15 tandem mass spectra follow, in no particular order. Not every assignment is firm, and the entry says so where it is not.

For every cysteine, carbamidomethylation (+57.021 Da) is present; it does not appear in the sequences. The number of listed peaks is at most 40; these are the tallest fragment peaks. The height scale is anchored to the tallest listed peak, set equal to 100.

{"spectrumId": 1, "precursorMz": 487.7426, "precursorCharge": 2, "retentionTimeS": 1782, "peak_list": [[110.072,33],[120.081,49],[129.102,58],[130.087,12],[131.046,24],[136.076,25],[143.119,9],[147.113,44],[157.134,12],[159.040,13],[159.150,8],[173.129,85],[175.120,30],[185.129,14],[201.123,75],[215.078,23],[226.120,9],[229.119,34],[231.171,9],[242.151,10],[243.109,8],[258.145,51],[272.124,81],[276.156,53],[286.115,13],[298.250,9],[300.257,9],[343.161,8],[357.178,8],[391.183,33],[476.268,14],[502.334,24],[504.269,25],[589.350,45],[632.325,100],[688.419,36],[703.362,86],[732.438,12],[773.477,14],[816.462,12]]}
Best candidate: (+43.01)-DLAGALDEK
How sure: very likely
Interpreted peaks: 129.102 = y1-H2O, 130.087 = y1-NH3, 131.046 = a1, 147.113 = y1, 157.134 = internal LA-CO, 159.040 = b1, 185.129 = internal LA, 201.123 = internal LD-CO, 229.119 = internal LD, 242.151 = internal LAG, 258.145 = y2-H2O, 272.124 = b2, 276.156 = y2, 343.161 = b3, 357.178 = internal GALD, 391.183 = y3, 504.269 = y4, 632.325 = y6, 703.362 = y7

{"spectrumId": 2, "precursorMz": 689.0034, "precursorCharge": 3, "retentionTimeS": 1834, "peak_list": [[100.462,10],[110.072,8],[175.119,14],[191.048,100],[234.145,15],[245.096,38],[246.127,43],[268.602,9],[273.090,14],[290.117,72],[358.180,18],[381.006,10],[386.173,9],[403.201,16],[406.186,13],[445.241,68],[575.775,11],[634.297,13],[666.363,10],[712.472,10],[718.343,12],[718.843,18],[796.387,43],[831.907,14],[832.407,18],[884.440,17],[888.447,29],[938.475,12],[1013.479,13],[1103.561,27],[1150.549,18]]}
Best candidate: (+43.01)-M(+15.99)VLAGVGVEHEHLVECAR
How sure: very likely
Interpreted peaks: 110.072 = imm. H, 175.119 = y1, 191.048 = b1, 290.117 = b2, 403.201 = b3, 406.186 = y3, 575.775 = y9 2+, 634.297 = y5, 718.343 = y12 2+, 718.843 = y12 2+ isotope, 796.387 = y14 2+, 831.907 = y15 2+, 832.407 = y15 2+ isotope, 884.440 = y7, 888.447 = y16 2+, 1013.479 = y8, 1150.549 = y9

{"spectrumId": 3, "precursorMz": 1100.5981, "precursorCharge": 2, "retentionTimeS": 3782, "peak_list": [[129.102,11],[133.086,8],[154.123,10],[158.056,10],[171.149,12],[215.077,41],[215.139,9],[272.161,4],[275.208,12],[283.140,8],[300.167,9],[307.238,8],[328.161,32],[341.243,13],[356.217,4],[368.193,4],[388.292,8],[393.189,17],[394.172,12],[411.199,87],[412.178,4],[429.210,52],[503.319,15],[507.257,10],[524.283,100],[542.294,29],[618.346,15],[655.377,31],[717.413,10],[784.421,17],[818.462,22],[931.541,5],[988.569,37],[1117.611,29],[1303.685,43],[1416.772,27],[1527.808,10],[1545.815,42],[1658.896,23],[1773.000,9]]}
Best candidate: (+43.01)-NGLTLIELWEGLTVDDIKK
How sure: very likely
Interpreted peaks: 129.102 = y1-H2O, 158.056 = b1, 215.077 = b2, 215.139 = internal LT, 272.161 = internal GLT, 275.208 = y2, 300.167 = a3, 328.161 = b3, 356.217 = internal LIE, 388.292 = y3, 411.199 = b4-H2O, 412.178 = b4-NH3, 429.210 = b4, 503.319 = y4, 524.283 = b5-H2O, 542.294 = b5, 618.346 = y5, 655.377 = b6, 717.413 = y6, 784.421 = b7, 818.462 = y7, 931.541 = y8, 988.569 = y9, 1117.611 = y10, 1303.685 = y11, 1416.772 = y12, 1527.808 = y13-H2O, 1545.815 = y13, 1658.896 = y14

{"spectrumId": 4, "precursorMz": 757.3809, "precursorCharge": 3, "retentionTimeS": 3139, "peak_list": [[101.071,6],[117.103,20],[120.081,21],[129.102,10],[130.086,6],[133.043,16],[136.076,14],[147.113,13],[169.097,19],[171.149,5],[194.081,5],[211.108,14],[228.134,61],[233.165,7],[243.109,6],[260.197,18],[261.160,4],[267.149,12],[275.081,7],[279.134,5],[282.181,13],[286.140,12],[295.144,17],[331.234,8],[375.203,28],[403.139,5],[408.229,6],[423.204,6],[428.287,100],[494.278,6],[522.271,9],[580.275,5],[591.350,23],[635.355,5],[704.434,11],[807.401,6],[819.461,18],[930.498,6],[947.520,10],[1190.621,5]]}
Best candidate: VQFFIGDLCNQQDLYPALK as its M+1 isotope
How sure: likely
Lower-ranked matches: VQFFIGDLCN(+0.98)QQDLYPALK (long shot); VQFFIGDLCNQ(+0.98)QDLYPALK (long shot)
Interpreted peaks (best match): 101.071 = imm. Q, 120.081 = imm. F, 129.102 = y1-H2O, 130.086 = y1-NH3, 133.043 = imm. C(cam), 136.076 = imm. Y, 147.113 = y1, 169.097 = internal PA, 211.108 = b2-NH3, 228.134 = b2, 233.165 = internal FI-CO, 243.109 = internal NQ, 260.197 = y2, 261.160 = internal FI, 267.149 = internal FF-CO, 275.081 = internal CN, 282.181 = internal PAL, 286.140 = internal IGD, 295.144 = internal FF, 331.234 = y3, 375.203 = b3, 403.139 = internal CNQ, 408.229 = internal FFI, 423.204 = internal QFF, 428.287 = y4, 494.278 = a4, 522.271 = b4, 591.350 = y5, 635.355 = b5, 704.434 = y6, 807.401 = b7, 819.461 = y7, 930.498 = y8-NH3, 947.520 = y8

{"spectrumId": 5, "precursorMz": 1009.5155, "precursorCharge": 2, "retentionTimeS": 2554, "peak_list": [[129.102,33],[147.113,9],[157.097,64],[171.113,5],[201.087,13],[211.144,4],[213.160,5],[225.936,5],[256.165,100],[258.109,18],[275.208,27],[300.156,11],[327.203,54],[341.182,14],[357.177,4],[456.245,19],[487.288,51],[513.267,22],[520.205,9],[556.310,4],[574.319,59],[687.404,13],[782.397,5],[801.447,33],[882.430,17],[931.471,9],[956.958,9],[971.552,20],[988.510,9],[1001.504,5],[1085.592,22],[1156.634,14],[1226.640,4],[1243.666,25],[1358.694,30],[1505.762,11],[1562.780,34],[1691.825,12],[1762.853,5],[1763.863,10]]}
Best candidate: (+43.01)-LVAEGFDSANGINISPDKK
How sure: very likely
Interpreted peaks: 129.102 = a1, 147.113 = y1, 157.097 = b1, 171.113 = internal VA, 201.087 = internal AE, 256.165 = b2, 258.109 = internal AEG, 275.208 = y2, 300.156 = internal VAE, 327.203 = b3, 341.182 = internal PDK, 357.177 = internal VAEG, 456.245 = b4, 487.288 = y4, 513.267 = b5, 556.310 = y5-H2O, 574.319 = y5, 687.404 = y6, 801.447 = y7, 931.471 = y18 2+, 971.552 = y9, 1085.592 = y10, 1156.634 = y11, 1226.640 = y12-NH3, 1243.666 = y12, 1358.694 = y13, 1505.762 = y14, 1562.780 = y15, 1691.825 = y16, 1762.853 = y17, 1763.863 = y17 isotope

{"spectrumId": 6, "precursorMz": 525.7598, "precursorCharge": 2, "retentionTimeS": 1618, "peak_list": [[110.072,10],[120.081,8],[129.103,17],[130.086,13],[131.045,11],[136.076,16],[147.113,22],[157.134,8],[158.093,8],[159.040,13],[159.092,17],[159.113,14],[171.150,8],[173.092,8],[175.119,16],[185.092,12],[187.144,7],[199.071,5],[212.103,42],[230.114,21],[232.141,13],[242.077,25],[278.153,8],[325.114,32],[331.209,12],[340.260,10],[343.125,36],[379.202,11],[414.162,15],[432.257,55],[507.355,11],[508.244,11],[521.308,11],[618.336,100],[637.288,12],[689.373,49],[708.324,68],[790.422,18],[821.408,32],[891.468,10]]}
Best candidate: (+43.01)-SVIAEETMK
How sure: very likely
Interpreted peaks: 129.103 = y1-H2O, 130.086 = y1-NH3, 131.045 = b1, 147.113 = y1, 212.103 = b2-H2O, 230.114 = b2, 278.153 = y2, 379.202 = y3, 508.244 = y4, 637.288 = y5, 708.324 = y6, 821.408 = y7

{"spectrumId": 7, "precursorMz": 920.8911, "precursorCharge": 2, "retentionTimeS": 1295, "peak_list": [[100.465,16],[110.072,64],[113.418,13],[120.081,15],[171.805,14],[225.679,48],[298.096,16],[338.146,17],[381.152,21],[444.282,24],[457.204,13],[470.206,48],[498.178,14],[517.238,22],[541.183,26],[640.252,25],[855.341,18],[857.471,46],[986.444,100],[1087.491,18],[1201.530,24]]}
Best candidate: (+43.01)-AEHCVNTPGSFQCYK
How sure: long shot
Interpreted peaks: 110.072 = imm. H, 120.081 = imm. F, 298.096 = internal HC, 381.152 = b3, 470.206 = y3, 517.238 = internal PGSFQ, 541.183 = b4, 640.252 = b5, 855.341 = b7, 986.444 = y8, 1087.491 = y9, 1201.530 = y10

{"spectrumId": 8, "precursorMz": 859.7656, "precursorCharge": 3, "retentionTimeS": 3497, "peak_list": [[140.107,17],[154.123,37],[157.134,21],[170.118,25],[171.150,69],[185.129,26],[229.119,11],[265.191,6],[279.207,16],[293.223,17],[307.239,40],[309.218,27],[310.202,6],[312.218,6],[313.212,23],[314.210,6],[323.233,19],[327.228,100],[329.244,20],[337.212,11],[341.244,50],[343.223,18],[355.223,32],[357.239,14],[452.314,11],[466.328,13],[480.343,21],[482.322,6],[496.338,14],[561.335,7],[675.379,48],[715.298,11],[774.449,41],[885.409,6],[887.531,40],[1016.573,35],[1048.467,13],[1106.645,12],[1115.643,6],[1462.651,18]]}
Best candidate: (+43.01)-AVCGFHLGYLDGEVELVNSVVTR
How sure: long shot
Interpreted peaks: 561.335 = y5, 675.379 = y6, 715.298 = b6, 774.449 = y7, 885.409 = b8, 887.531 = y8, 1016.573 = y9, 1048.467 = b9, 1115.643 = y10, 1462.651 = b13

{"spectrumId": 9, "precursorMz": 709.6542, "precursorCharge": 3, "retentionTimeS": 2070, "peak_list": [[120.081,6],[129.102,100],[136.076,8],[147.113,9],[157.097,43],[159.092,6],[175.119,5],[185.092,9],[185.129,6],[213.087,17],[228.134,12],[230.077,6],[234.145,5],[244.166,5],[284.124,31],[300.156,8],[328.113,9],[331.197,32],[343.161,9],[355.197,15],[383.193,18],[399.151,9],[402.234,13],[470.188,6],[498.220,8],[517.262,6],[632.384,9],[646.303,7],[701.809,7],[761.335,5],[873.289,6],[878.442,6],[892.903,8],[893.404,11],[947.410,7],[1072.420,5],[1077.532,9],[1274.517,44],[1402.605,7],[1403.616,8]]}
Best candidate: (+43.01)-IADPDAVKPDDWDEDAPSK
How sure: very likely
Interpreted peaks: 129.102 = a1, 147.113 = y1, 157.097 = b1, 159.092 = imm. W, 185.092 = internal PS, 213.087 = internal DP, 228.134 = b2, 234.145 = y2, 284.124 = internal ADP, 328.113 = internal DPD, 331.197 = y3, 343.161 = b3, 383.193 = internal PDAV, 399.151 = internal ADPD, 402.234 = y4, 517.262 = y5, 646.303 = y6, 701.809 = y12 2+, 761.335 = y7, 892.903 = y16 2+, 893.404 = y16 2+ isotope, 947.410 = y8, 1274.517 = y11, 1402.605 = y12, 1403.616 = y12 isotope

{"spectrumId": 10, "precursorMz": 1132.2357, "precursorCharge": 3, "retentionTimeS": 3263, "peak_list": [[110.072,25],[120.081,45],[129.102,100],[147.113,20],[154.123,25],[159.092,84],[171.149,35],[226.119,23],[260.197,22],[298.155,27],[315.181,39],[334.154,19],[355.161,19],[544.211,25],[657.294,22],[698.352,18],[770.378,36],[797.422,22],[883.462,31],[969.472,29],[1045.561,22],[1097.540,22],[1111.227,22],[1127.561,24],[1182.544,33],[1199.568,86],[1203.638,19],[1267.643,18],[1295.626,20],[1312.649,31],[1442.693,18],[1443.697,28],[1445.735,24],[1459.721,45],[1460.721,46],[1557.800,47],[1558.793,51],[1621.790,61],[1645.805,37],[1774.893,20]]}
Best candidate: (+43.01)-NRDDLLLNSDIFWKPQEAVQGDVGSFM(+15.99)IK
How sure: toss-up
Interpreted peaks: 120.081 = imm. F, 129.102 = y1-H2O, 147.113 = y1, 159.092 = imm. W, 226.119 = internal PQ, 260.197 = y2, 315.181 = internal WK, 334.154 = internal FW, 355.161 = internal PQE, 544.211 = b4, 657.294 = b5, 698.352 = y6, 770.378 = b6, 797.422 = y7, 883.462 = b7, 969.472 = y9, 1097.540 = y10, 1182.544 = b10-NH3, 1199.568 = b10, 1203.638 = y12-CH4SO, 1267.643 = y12, 1295.626 = b11-NH3, 1312.649 = b11, 1442.693 = b12-NH3, 1443.697 = b12-NH3 isotope, 1459.721 = b12, 1460.721 = b12 isotope, 1557.800 = y15-CH4SO, 1558.793 = y15-CH4SO isotope, 1621.790 = y15, 1645.805 = b13

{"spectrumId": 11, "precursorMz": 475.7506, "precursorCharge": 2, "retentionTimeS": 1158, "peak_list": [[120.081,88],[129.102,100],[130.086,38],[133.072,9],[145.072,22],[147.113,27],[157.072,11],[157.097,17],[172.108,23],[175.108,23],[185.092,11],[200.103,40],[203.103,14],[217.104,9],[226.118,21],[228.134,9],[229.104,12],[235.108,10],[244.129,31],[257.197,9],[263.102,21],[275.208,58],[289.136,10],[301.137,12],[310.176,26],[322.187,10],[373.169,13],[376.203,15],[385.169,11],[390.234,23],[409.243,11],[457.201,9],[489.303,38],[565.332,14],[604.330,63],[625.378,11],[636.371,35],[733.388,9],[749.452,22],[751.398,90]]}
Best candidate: (+43.01)-GVFDVDKK
How sure: very likely
Interpreted peaks: 120.081 = imm. F, 129.102 = y1-H2O, 130.086 = y1-NH3, 147.113 = y1, 172.108 = a2, 200.103 = b2, 235.108 = internal FD-CO, 244.129 = internal DK, 257.197 = y2-H2O, 263.102 = internal FD, 275.208 = y2, 376.203 = y6 2+, 390.234 = y3, 489.303 = y4, 604.330 = y5, 733.388 = y6-H2O, 751.398 = y6

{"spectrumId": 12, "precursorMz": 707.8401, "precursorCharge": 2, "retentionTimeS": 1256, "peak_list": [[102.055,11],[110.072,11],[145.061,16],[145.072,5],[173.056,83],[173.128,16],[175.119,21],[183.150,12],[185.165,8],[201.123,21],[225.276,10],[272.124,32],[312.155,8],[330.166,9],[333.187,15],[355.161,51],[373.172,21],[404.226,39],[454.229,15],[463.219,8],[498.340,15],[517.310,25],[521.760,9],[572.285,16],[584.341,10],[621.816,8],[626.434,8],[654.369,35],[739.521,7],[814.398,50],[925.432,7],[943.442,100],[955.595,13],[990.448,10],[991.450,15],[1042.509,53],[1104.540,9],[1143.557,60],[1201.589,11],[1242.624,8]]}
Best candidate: (+43.01)-EVTVECHIAGTR
How sure: very likely
Interpreted peaks: 102.055 = imm. E, 110.072 = imm. H, 145.061 = a1, 173.056 = b1, 173.128 = internal VT-CO, 175.119 = y1, 201.123 = internal VT, 272.124 = b2, 312.155 = internal TVE-H2O, 330.166 = internal TVE, 333.187 = y3, 355.161 = b3-H2O, 373.172 = b3, 404.226 = y4, 454.229 = b4-H2O, 463.219 = y8-H2O 2+, 517.310 = y5, 521.760 = y9 2+, 572.285 = y10 2+, 621.816 = y11 2+, 654.369 = y6, 814.398 = y7, 925.432 = y8-H2O, 943.442 = y8, 1042.509 = y9, 1143.557 = y10, 1242.624 = y11

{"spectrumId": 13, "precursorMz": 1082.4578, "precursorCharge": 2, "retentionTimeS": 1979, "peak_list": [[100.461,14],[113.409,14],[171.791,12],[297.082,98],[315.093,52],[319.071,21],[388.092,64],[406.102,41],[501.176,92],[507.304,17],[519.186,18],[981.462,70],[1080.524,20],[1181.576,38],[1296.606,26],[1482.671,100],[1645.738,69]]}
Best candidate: (+43.01)-DCSIYGEDTVTDEEGKFR
How sure: very likely
Interpreted peaks: 319.071 = b2, 388.092 = b3-H2O, 406.102 = b3, 501.176 = b4-H2O, 507.304 = y4, 519.186 = b4, 981.462 = y8, 1080.524 = y9, 1181.576 = y10, 1296.606 = y11, 1482.671 = y13, 1645.738 = y14

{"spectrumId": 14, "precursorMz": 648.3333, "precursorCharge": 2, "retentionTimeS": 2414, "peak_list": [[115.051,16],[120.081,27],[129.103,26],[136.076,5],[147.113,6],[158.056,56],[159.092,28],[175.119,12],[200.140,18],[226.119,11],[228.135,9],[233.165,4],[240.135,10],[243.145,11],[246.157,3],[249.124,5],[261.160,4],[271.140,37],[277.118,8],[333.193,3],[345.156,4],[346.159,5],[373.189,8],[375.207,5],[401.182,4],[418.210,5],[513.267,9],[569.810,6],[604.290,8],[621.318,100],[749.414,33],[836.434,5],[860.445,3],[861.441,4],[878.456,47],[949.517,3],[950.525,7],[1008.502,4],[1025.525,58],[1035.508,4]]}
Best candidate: (+43.01)-NIFEKPFMAR
How sure: very likely
Interpreted peaks: 120.081 = imm. F, 158.056 = b1, 175.119 = y1, 233.165 = internal IF-CO, 243.145 = a2, 246.157 = y2, 249.124 = internal FE-CO, 261.160 = internal IF, 271.140 = b2, 277.118 = internal FE, 375.207 = y6 2+, 401.182 = b3-NH3, 418.210 = b3, 513.267 = y8 2+, 569.810 = y9 2+, 604.290 = y5-NH3, 621.318 = y5, 749.414 = y6, 860.445 = y7-H2O, 861.441 = y7-H2O isotope, 878.456 = y7, 1008.502 = y8-NH3, 1025.525 = y8

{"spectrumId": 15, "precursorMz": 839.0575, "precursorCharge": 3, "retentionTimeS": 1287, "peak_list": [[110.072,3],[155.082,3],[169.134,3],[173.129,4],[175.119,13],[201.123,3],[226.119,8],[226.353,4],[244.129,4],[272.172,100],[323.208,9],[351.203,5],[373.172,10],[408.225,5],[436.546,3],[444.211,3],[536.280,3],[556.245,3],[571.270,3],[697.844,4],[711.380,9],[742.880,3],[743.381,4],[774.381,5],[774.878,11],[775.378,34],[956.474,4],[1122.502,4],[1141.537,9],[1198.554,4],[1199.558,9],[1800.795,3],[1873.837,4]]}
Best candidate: (+43.01)-TVEACPVIREEGDNCQVKDPR
How sure: toss-up
Interpreted peaks: 175.119 = y1, 226.119 = b2-H2O, 244.129 = b2, 272.172 = y2, 373.172 = b3, 444.211 = b4, 956.474 = y16 2+, 1122.502 = b19 2+

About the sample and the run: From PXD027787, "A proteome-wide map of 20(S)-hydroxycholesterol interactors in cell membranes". Sample organism: Mus musculus. Sample conditions: strain: NIH3T3; material: cell lysate; extract: biotinylated 20(S)-hydroxycholesterol probe pulldown. Cleavage enzyme: trypsin. The method of fragmentation was HCD.